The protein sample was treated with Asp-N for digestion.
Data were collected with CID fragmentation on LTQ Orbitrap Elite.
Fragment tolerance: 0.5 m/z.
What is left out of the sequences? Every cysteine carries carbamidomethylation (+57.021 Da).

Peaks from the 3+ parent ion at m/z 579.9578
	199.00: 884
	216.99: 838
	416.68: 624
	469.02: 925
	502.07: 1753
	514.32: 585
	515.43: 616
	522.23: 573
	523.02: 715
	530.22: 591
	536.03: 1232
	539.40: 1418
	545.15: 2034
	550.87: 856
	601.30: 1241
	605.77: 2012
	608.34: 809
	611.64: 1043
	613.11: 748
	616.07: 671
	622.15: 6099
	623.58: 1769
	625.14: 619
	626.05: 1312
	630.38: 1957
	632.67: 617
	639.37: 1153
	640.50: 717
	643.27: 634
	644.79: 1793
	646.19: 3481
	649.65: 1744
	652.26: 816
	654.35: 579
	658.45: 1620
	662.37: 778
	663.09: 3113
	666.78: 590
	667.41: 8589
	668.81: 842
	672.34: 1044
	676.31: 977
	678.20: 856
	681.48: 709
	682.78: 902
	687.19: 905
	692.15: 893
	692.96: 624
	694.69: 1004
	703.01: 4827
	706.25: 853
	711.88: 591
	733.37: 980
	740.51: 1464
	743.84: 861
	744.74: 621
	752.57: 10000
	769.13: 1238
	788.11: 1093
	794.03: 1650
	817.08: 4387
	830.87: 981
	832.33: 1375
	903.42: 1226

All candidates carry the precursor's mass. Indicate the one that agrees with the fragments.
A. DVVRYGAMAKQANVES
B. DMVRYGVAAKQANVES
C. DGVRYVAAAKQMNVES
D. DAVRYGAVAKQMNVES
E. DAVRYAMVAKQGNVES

D, which is DAVRYGAVAKQMNVES. Looking at matched b and y ions, we get 4 for A, 5 for B, 7 for C, 10 for D and 8 for E.

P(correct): 0.99
Assignments:
ion	m/z
y_2-H2O	216.99
b_8^2+	416.68
b_15^3+	545.15
b_12^2+	646.19
b_6	662.37
b_13^2+	703.01
b_7	733.37
b_14^2+	752.57
b_15^2+	817.08
b_8	832.33
b_9	903.42